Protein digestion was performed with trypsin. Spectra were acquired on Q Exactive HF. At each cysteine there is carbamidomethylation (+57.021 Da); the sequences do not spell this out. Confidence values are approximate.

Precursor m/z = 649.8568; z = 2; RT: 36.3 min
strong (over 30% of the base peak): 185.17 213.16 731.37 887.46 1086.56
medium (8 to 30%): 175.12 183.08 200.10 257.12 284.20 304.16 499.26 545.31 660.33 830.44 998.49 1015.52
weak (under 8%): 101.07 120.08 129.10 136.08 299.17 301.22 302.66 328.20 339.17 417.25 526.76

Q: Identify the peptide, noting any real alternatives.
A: LVAQGVADQLER
Estimated probability: 99%

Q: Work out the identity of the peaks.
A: 175.12 -> y1, 304.16 -> y2, 417.25 -> y3, 545.31 -> y4, 660.33 -> y5, 731.37 -> y6, 830.44 -> y7, 887.46 -> y8, 1015.52 -> y9, 1086.56 -> y10, 213.16 -> b2, 284.20 -> b3, 998.49 -> y9-NH3, 499.26 -> y9-H2O 2+, 185.17 -> a2, 200.10 -> internal AQ, 257.12 -> internal AQG, 299.17 -> internal VAQ, 101.07 -> immonium Q

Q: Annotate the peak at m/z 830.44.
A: At m/z 830.44: y7, corresponding to the last 7 residues (VADQLER), charge 1+.